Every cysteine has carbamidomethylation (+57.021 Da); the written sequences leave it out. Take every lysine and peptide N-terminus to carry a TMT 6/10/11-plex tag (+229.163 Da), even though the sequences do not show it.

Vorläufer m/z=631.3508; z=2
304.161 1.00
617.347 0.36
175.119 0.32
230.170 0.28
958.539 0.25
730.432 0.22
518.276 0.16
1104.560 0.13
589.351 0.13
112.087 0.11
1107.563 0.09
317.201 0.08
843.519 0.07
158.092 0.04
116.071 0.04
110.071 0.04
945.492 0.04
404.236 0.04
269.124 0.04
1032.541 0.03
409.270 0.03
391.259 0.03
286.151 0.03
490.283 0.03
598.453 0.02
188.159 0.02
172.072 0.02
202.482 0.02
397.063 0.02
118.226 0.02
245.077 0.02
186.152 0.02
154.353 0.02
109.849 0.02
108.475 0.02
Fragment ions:
- 175.119: y1 +R
- 304.161: y2 +E
- 945.492: y8
- 317.201: b1 +S
- 404.236: b2 +S
- 518.276: b3 +N
- 617.347: b4 +V
- 730.432: b5 +L
- 843.519: b6 +L
- 958.539: b7 +D
- 158.092: y1-NH3
- 286.151: y2-H2O
- 490.283: a3
- 589.351: a4
- 245.077: DE internal
- 112.087: R-NH3 immonium
- 230.170: whole tag
Best candidate: SSNVLLDER (confidence 0.99)
Calculated mass: 1260.6877 Da | Precursor error: -0.5 ppm | Explained intensity: 83% | Cleavages seen: 8 of 8 | Order not shown by the fragments: none

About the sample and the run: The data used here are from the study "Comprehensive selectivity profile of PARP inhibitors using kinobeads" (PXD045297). Derived from Homo sapiens. The sample: material: lysate mix of HEK293, K-562, HepG2 cells and placenta; method: kinobeads pull-down, TMT labelled. Digest: trypsin.